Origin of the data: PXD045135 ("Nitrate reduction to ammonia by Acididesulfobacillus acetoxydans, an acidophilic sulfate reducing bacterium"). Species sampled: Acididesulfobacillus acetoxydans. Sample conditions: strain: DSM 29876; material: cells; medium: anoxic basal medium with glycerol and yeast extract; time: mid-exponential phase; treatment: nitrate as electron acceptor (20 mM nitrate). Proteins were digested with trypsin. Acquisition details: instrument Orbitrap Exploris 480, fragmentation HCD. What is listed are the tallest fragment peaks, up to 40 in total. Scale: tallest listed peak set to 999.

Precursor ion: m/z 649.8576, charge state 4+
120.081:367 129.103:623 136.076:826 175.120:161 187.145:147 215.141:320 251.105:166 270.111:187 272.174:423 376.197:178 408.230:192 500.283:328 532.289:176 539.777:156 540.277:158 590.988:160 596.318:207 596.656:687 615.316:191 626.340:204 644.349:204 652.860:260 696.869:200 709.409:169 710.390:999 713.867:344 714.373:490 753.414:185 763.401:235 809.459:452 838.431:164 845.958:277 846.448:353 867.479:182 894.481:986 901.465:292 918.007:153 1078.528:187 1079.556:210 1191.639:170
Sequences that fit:
1. AGLKPDQVPGDTLLLSLDHHISNR (99%)
Calculated monoisotopic mass: 2595.3769 Da; Intensity explained: 50%; Backbone bonds with an ion: 11 of 23; Protein match: Alanine-tRNA ligase (DEACI_0961, A0A8S0XCJ8); Protein positions: 88-111; Organism: Acididesulfobacillus acetoxydans; Precursor neutral mass: 2595.401 Da
Assigned peaks: 175.12 (y1), 376.20 (y3), 626.34 (y5), 763.40 (y6), 1191.64 (y10), 596.32 (y10++), 652.86 (y11++), 709.41 (y12++), 845.96 (y15++), 894.48 (y16++), 596.66 (y16+++), 710.39 (b7), 809.46 (b8), 539.78 (b11++), 644.35 (y11-NH3++), 187.15 (int(TL-CO)), 215.14 (int(TL)), 270.11 (int(PGD)), 540.28 (b11++ isotope)